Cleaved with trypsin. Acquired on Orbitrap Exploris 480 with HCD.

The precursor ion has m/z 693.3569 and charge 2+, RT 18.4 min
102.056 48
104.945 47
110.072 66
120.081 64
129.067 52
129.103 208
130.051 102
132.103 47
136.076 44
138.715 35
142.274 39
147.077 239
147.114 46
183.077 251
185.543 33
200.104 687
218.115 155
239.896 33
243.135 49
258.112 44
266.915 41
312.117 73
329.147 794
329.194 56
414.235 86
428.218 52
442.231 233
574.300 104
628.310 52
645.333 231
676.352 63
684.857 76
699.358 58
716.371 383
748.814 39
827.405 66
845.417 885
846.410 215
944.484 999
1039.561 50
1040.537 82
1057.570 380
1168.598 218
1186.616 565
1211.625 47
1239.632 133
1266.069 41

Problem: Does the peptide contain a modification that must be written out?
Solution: Modifications to report: none.

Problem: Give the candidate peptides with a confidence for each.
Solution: AQEIVEAARAEAQ
Confidence in the match: very strong, 99%

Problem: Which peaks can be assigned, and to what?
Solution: y1 147.077; y2 218.115; y5 574.300; y6 645.333; y7 716.371; y8 845.417; y9 944.484; y10 1057.570; y11 1186.616; b2 200.104; b3 329.147; b4 442.231; b10 1039.561; b11 1168.598; b12 1239.632; y1-H2O 129.067; y1-NH3 130.051; y6-NH3 628.310; y8-H2O 827.405; y10-NH3 1040.537; b2-NH3 183.077; b3-NH3 312.117; a4 414.235; int(EI) 243.135; int(QE) 258.112; immonium E 102.056